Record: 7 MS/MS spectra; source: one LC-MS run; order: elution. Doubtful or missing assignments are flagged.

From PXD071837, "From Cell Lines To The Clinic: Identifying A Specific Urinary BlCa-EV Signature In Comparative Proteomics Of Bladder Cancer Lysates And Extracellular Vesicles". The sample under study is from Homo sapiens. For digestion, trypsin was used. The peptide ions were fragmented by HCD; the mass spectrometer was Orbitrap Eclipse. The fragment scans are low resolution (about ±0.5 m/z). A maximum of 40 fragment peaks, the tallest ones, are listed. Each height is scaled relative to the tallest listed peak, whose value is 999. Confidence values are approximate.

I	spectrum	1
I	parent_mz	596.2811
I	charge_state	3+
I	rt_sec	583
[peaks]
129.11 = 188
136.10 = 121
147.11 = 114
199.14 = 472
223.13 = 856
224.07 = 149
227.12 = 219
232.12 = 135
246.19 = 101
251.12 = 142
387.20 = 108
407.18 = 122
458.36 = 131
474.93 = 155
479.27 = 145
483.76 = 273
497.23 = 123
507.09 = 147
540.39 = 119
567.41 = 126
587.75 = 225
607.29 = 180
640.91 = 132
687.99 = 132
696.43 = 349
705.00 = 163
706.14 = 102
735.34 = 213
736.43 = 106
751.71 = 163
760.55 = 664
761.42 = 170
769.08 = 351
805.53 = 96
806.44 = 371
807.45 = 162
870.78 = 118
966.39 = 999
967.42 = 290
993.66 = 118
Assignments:
* 147.11 = y1
* 246.19 = y2
* 540.39 = y9++
* 640.91 = y11++
* 705.00 = y12++
* 769.08 = y13++
* 567.41 = y14+++
* 251.12 = b2
* 507.09 = b4
* 129.11 = y1-H2O
* 223.13 = a2
* 479.27 = a4
* 136.10 = imm(Y)
Candidate: SYQQNSAHTNHC[Carbamidomethyl]IVK
Reliability: firm
Close rivals: none in contention

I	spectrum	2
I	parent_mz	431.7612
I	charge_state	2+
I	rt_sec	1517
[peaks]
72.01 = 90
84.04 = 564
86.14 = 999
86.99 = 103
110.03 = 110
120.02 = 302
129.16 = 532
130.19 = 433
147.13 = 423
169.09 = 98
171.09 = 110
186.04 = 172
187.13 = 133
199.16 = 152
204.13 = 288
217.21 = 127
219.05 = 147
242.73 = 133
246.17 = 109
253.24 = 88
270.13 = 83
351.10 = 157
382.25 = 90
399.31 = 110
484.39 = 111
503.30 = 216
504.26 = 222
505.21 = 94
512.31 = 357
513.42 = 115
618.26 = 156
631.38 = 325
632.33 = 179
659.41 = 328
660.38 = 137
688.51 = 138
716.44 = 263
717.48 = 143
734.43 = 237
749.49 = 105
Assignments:
* 147.13 = y1
* 204.13 = y2
* 351.10 = y3
* 749.49 = y6
* 270.13 = b2
* 399.31 = b3
* 512.31 = b4
* 659.41 = b5
* 716.44 = b6
* 129.16 = y1-H2O
* 186.04 = y2-H2O
* 253.24 = b2-NH3
* 382.25 = b3-NH3
* 120.02 = imm(F)
* 513.42 = b4 isotope
* 660.38 = b5 isotope
* 717.48 = b6 isotope
Candidate: LRELFGK
Reliability: firm
Close rivals: none in contention

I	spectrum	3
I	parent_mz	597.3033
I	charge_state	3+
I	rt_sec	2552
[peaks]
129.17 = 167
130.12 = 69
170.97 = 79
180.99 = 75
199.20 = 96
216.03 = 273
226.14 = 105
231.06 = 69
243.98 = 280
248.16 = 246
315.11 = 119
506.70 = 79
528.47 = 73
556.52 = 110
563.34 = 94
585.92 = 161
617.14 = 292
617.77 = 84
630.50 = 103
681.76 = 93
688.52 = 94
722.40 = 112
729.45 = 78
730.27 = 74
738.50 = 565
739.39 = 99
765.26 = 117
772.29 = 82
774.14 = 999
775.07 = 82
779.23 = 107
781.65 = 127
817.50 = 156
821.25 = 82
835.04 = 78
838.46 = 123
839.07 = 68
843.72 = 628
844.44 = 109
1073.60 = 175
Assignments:
* 248.16 = y2
* 180.99 = y3++
* 688.52 = y6
* 817.50 = y7
* 681.76 = y12++
* 738.50 = y13++
* 774.14 = y14++
* 838.46 = y15++
* 315.11 = b3
* 772.29 = b14++
* 129.17 = y1-H2O
* 231.06 = y2-NH3
* 729.45 = y13-H2O++
* 226.14 = b2-H2O
* 216.03 = a2
Candidate: NEANGRETTEVDLLTK
Reliability: firm
Close rivals: none in contention

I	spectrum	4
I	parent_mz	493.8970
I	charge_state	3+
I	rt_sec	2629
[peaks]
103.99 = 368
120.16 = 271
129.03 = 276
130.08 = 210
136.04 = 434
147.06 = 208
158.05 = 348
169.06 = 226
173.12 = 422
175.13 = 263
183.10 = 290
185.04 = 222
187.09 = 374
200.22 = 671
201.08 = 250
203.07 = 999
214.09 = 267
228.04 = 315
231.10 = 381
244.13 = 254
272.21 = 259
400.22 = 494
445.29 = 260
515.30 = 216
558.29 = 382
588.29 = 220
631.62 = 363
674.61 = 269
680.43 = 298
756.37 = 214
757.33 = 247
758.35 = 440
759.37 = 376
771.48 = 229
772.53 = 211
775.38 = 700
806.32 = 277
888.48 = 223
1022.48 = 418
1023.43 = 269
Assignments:
* 175.13 = y1
* 400.22 = y3
* 515.30 = y4
* 806.32 = y6
* 1022.48 = y8
* 231.10 = b2
* 158.05 = y1-NH3
* 214.09 = b2-NH3
* 203.07 = a2
* 103.99 = imm(M)
* 1023.43 = y8 isotope
Candidate: MVNLSEC[Carbamidomethyl]MDPKR
Reliability: firm
Close rivals: none in contention

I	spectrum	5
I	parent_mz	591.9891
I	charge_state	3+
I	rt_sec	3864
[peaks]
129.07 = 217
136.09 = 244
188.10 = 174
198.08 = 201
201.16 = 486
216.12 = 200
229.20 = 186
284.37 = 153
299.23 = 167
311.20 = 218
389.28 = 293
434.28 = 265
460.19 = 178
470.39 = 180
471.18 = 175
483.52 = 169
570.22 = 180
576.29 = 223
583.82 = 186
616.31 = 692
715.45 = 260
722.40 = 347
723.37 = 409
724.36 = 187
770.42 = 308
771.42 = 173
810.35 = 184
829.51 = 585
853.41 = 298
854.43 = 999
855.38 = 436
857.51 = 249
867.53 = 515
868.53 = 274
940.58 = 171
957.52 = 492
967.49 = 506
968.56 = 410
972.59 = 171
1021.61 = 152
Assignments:
* 770.42 = y8
* 867.53 = y9
* 434.28 = y9++
* 1021.61 = y11
* 810.35 = b9
* 129.07 = y1-H2O
* 201.16 = y2-NH3
* 771.42 = y8 isotope
* 868.53 = y9 isotope
Candidate: QLDPGGGQGPPPVTLAAAK
Reliability: tentative
Close rivals: none in contention

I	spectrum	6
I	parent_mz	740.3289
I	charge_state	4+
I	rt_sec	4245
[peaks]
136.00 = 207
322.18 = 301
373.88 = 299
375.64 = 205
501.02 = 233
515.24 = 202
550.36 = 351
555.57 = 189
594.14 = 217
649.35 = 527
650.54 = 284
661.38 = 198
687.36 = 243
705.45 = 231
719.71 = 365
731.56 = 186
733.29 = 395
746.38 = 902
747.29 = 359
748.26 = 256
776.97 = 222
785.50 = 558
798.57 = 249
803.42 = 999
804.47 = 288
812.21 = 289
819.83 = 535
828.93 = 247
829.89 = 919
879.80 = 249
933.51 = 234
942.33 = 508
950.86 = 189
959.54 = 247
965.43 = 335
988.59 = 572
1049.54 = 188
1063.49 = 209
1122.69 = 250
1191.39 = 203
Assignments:
* 322.18 = y2
* 649.35 = y5
* 746.38 = y6
* 373.88 = y6++
* 803.42 = y7
* 1049.54 = y18++
* 785.50 = b14++
* 828.93 = b15++
* 719.71 = b19+++
* 705.45 = a7
* 879.80 = b24+++ or y15-H2O++
* 650.54 = y5 isotope
* 747.29 = y6 isotope
* 804.47 = y7 isotope
Candidate: RIFSGGDQSFSHYSSPQNC[Carbamidomethyl]GPPDDFR
Reliability: good
Close rivals: none in contention

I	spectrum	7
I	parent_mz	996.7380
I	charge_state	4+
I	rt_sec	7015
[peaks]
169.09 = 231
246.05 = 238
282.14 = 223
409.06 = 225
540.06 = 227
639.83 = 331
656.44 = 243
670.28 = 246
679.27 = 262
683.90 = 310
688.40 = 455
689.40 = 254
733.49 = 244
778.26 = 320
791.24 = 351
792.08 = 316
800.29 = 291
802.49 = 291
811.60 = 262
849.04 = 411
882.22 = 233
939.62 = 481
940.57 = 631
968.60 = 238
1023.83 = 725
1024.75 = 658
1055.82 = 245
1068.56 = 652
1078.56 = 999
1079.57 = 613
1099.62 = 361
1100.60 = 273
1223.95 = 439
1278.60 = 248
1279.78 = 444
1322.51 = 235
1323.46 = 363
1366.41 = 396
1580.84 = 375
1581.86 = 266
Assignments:
* 811.60 = y6
* 1078.56 = y9
* 540.06 = y9++
* 1580.84 = y13
* 791.24 = y13++
* 939.62 = y16++
* 1023.83 = y18++
* 688.40 = b6
* 1366.41 = b12
* 683.90 = b12++
* 282.14 = b3-H2O
* 670.28 = b6-H2O
* 733.49 = b13++ or y12-H2O++
* 689.40 = b6 isotope
* 1079.57 = y9 isotope
* 1581.86 = y13 isotope
Candidate: VTVQMEPSDSYEVLSC[Carbamidomethyl]IPAPSLPYNQPGIC[Carbamidomethyl]YTLVR
Reliability: tentative
Close rivals: none in contention